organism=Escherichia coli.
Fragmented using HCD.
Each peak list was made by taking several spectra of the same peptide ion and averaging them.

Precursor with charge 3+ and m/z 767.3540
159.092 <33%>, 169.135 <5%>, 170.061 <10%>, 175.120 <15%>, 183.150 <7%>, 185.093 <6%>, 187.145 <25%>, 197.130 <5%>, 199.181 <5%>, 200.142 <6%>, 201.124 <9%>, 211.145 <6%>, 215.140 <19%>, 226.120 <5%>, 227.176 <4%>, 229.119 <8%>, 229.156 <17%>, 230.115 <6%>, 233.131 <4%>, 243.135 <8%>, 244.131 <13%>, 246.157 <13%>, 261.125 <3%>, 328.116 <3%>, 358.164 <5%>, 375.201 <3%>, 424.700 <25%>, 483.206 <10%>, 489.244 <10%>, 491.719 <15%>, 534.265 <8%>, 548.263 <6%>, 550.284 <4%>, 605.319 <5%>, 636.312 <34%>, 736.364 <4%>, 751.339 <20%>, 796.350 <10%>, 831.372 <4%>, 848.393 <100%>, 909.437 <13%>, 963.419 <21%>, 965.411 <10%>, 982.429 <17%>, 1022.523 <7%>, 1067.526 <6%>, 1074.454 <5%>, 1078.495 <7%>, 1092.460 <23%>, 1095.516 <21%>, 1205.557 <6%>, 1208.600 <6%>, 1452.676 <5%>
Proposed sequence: WPLAHMMDLLEDPDFNEAR
Confidence: high
Modifications: none; Chemical formula: C102H150N26O31S2; Calculated mass: 2299.0402 Da; Backbone bonds with an ion: 13 of 18; Protein match: ADP compounds hydrolase NudE (nudE, P45799); Location: 150-168; Protein's organism: Escherichia coli; Order not fixed by the main ion series: W1-H5, M7-D8
Annotated peaks: 159.09 immonium W, 175.12 y1, 183.15 int. PL-CO, 199.18 int. LL-CO, 201.12 int. DL-CO, 211.15 int. PL, 215.14 int. LE-CO, 227.18 int. LL, 229.12 int. DL, 243.14 int. LE, 246.16 y2, 328.12 int. DPD, 358.16 int. LED, 375.20 y3, 424.70 y7^2, 489.24 y4, 491.72 b8^2, 548.26 b9^2, 550.28 int. PLAHM, 605.32 b5, 636.31 y5, 736.36 b6, 751.34 y6, 831.37 y7-NH3, 848.39 y7, 963.42 y8, 982.43 b8, 1067.53 a9, 1074.45 y9-H2O, 1092.46 y9, 1095.52 b9, 1205.56 y10, 1208.60 b10, 1452.68 b12